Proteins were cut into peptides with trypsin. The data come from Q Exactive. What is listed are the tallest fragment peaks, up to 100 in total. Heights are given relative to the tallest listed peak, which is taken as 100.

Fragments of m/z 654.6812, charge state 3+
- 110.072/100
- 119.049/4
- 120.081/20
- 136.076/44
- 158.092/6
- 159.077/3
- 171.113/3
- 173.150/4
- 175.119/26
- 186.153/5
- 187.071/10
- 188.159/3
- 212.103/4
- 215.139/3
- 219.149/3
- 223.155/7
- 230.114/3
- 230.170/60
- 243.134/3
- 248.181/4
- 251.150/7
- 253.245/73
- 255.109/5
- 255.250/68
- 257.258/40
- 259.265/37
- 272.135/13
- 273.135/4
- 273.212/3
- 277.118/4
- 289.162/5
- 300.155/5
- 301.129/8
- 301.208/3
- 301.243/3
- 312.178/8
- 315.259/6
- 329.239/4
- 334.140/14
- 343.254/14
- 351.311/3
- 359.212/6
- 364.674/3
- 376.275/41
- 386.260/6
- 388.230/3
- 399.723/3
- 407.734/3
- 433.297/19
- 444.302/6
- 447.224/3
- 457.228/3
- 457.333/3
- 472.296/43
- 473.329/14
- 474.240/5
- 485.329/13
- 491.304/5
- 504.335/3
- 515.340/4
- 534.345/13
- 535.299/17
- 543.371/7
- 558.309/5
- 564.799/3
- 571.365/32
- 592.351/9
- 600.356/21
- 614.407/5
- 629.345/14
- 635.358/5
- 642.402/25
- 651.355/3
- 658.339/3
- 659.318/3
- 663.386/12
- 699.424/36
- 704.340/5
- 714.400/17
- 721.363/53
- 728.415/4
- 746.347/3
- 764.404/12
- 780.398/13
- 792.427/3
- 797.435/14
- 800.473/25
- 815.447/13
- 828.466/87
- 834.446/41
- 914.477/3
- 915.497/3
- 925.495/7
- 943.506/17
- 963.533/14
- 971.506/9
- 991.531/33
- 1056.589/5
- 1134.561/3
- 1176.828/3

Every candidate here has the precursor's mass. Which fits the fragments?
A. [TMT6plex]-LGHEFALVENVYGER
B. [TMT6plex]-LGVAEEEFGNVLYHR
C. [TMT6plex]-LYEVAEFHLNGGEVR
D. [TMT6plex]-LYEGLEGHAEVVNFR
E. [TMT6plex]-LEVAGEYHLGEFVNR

Final answer: E, [TMT6plex]-LEVAGEYHLGEFVNR.

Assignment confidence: very strong
Annotated peaks:
| m/z | ion |
|---|---|
| 110.072 | Imm-H |
| 120.081 | Imm-F |
| 136.076 | Imm-Y |
| 158.092 | y1-17 |
| 159.077 | int GE-28 |
| 171.113 | int VA |
| 175.119 | y1 |
| 187.071 | int GE |
| 223.155 | int HL-28 |
| 230.170 | whole tag |
| 251.150 | int HL |
| 272.135 | y2-17 |
| 273.135 | int YH-28 |
| 277.118 | int EF |
| 289.162 | y2 |
| 300.155 | int EVA |
| 301.129 | int YH |
| 315.259 | a1 |
| 334.140 | int GEF |
| 343.254 | b1 |
| 388.230 | y3 |
| 444.302 | a2 |
| 447.224 | int LGEF |
| 472.296 | b2 |
| 535.299 | y4 |
| 543.371 | a3 |
| 564.799 | b8^2 |
| 571.365 | b3 |
| 614.407 | a4 |
| 642.402 | b4 |
| 699.424 | b5 |
| 704.340 | y6-17 |
| 721.363 | y6 |
| 800.473 | a6 |
| 828.466 | b6 |
| 834.446 | y7 |
| 963.533 | a7 |
| 971.506 | y8 |
| 991.531 | b7 |
| 1134.561 | y9 |